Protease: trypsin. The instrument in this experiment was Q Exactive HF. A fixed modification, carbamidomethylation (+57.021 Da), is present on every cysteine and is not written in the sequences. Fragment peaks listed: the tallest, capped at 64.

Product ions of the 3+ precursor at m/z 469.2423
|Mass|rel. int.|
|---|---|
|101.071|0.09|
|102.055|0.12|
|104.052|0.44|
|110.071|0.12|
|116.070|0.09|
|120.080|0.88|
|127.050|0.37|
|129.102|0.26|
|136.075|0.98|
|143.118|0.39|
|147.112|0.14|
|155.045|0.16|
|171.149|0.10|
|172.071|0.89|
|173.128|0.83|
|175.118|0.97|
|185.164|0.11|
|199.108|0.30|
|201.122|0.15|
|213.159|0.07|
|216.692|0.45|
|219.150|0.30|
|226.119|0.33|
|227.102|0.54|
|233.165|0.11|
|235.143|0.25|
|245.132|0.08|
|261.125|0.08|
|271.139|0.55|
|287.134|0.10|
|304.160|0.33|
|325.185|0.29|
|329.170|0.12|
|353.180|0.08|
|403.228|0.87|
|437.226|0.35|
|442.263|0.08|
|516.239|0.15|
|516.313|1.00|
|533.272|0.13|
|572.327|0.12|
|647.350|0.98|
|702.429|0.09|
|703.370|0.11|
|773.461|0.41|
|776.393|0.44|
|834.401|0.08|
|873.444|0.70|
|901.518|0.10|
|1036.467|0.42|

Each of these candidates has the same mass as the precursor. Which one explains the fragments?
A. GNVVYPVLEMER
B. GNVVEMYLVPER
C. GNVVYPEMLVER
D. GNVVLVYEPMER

The answer is C. b and y ions matched: 8 for A, 4 for B, 11 for C and 4 for D.

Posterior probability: 99%
Fragment annotation:
| m/z | ion |
|---|---|
| 102.055 | Imm-E |
| 104.052 | Imm-M |
| 136.075 | Imm-Y |
| 155.045 | b2-NH3+ |
| 172.071 | b2+ |
| 175.118 | y1+ |
| 185.164 | int LV-CO |
| 199.108 | int PE-CO |
| 213.159 | int LV |
| 227.102 | int PE |
| 245.132 | int ML |
| 271.139 | b3+ |
| 287.134 | y2-NH3+ |
| 304.160 | y2+ |
| 353.180 | b4-NH3+ |
| 403.228 | y3+ |
| 437.226 | y7++ |
| 516.239 | b5-NH3+ |
| 516.313 | y4+ |
| 533.272 | b5+ |
| 647.350 | y5+ |
| 776.393 | y6+ |
| 873.444 | y7+ |